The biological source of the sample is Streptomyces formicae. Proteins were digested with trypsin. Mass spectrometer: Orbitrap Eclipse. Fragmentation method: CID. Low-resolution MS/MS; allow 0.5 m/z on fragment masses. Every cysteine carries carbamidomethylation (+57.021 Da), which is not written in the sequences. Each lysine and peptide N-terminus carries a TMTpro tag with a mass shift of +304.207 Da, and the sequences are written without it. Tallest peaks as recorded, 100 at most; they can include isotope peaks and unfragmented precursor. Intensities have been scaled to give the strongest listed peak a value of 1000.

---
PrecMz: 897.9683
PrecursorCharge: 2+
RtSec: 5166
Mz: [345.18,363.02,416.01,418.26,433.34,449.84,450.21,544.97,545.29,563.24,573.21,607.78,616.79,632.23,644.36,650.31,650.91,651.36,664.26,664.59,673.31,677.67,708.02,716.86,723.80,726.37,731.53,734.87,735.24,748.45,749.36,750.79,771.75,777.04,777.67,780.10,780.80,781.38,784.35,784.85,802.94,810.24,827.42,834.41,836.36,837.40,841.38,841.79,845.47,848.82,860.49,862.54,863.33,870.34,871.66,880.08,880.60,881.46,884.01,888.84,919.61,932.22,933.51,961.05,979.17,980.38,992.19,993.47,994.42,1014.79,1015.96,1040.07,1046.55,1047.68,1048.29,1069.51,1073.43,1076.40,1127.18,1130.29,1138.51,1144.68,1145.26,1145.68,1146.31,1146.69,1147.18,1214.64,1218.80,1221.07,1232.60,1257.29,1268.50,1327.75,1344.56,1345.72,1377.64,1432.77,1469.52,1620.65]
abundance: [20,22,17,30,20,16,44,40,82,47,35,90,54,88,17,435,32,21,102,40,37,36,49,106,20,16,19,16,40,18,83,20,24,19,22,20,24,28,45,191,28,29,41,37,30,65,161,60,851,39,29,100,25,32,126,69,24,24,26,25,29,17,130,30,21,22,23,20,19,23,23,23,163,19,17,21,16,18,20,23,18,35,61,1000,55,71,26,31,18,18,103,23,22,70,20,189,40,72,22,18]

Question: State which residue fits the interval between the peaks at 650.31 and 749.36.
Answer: The match is valine (V): gap 99.05, residue mass 99.07.

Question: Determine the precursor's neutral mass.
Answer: Neutral mass: 1793.922 Da; formula: (m/z − 1.00728) × 2.

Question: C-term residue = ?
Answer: Serine, symbol S.

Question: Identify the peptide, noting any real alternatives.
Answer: IEGDDVLVSLSQES 99%

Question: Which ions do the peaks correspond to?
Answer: y3 at 363.02, b1 at 418.26, y4 at 450.21, y5-H2O at 545.29, y5 at 563.24, y6-H2O at 632.23, y6 at 650.31, y7 at 749.36, b5 at 834.41, y8 at 862.54, b6 at 933.51, b7 at 1046.55, b7 isotope at 1047.68, b8 at 1145.68, b9-H2O at 1214.64, b9 at 1232.60, b10-H2O at 1327.75, b10 at 1345.72, y13 at 1377.64, b11 at 1432.77

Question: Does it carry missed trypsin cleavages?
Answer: No, none.